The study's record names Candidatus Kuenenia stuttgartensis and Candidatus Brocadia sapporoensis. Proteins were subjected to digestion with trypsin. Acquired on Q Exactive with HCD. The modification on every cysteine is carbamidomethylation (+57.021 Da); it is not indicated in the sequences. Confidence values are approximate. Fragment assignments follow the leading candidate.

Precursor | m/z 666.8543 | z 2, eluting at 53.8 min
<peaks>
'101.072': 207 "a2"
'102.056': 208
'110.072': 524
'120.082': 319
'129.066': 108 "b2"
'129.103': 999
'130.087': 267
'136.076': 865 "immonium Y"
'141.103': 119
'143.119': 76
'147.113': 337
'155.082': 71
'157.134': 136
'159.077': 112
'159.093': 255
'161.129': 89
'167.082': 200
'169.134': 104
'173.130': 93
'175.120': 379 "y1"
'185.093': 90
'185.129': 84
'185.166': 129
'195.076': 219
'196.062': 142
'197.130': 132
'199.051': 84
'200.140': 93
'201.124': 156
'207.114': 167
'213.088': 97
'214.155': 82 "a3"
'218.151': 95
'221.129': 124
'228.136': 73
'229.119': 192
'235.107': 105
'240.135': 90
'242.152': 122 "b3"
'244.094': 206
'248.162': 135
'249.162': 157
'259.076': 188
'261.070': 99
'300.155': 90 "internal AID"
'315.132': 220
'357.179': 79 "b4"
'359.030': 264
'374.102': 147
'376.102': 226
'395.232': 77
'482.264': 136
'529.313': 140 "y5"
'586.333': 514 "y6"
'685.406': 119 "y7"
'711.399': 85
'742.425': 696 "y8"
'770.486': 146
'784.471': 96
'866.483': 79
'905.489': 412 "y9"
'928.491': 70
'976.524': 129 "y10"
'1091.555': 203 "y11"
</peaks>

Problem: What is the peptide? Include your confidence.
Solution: GAIDAYGVGPSAVR (prob. 99%)

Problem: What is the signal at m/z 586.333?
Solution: Peak m/z 586.333 -> y6: the last 6 residues (GPSAVR), charge 1+.

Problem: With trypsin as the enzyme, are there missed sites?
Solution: There are none.